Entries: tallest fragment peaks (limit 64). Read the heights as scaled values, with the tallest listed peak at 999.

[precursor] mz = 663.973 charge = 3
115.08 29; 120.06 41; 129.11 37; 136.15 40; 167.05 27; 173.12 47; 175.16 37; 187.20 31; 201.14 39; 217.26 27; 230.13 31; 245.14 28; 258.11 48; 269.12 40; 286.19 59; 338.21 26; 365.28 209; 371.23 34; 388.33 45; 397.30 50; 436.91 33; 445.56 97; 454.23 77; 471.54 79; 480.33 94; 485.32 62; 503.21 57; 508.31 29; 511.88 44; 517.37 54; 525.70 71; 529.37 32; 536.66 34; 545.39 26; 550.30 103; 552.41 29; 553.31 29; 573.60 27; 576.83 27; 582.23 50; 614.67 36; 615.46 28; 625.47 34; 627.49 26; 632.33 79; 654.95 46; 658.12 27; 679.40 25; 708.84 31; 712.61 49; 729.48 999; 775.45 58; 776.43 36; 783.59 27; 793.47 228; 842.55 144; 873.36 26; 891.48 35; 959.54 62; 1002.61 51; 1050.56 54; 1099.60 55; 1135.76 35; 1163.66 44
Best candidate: ERPGLGS[Phospho]NPC[Carbamidomethyl]IPFFYR
Chance of being right: 99%
Calculated monoisotopic mass: 1988.8968 Da | Intensity explained: 56% | Bonds covered: 9 of 15 | Precursor neutral mass: 1988.897 Da | Order not shown by the fragments: E1-R2, P3-N8
Fragment ions:
115.08 29 [?]; 120.06 41 [immonium F]; 129.11 37 [?]; 136.15 40 [immonium Y]; 167.05 27 [?]; 173.12 47 [?]; 175.16 37 [y1]; 187.20 31 [?]; 201.14 39 [?]; 217.26 27 [?]; 230.13 31 [?]; 245.14 28 [?]; 258.11 48 [?]; 269.12 40 [?]; 286.19 59 [b2]; 338.21 26 [y2]; 365.28 209 [b3-H2O or y5++]; 371.23 34 [?]; 388.33 45 [?]; 397.30 50 [b8-H3PO4++]; 436.91 33 [?]; 445.56 97 [?]; 454.23 77 [?]; 471.54 79 [?]; 480.33 94 [?]; 485.32 62 [y3]; 503.21 57 [?]; 508.31 29 [?]; 511.88 44 [?]; 517.37 54 [?]; 525.70 71 [?]; 529.37 32 [?]; 536.66 34 [?]; 545.39 26 [?]; 550.30 103 [y8++]; 552.41 29 [?]; 553.31 29 [?]; 573.60 27 [?]; 576.83 27 [?]; 582.23 50 [?]; 614.67 36 [?]; 615.46 28 [?]; 625.47 34 [?]; 627.49 26 [?]; 632.33 79 [y4]; 654.95 46 [?]; 658.12 27 [?]; 679.40 25 [b7-H3PO4]; 708.84 31 [?]; 712.61 49 [?]; 729.48 999 [y5]; 775.45 58 [?]; 776.43 36 [?]; 783.59 27 [?]; 793.47 228 [b8-H3PO4]; 842.55 144 [y6]; 873.36 26 [?]; 891.48 35 [b8]; 959.54 62 [?]; 1002.61 51 [y7]; 1050.56 54 [b10-H3PO4]; 1099.60 55 [y8]; 1135.76 35 [?]; 1163.66 44 [b11-H3PO4]

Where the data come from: The sample material stems from Homo sapiens. Recorded for this sample: material: formalin-fixed paraffin-embedded brain tissue; clinical group: glioblastoma multiforme. The peptides were measured on Orbitrap Fusion Lumos. MS2 resolution: low (0.5 m/z tolerance).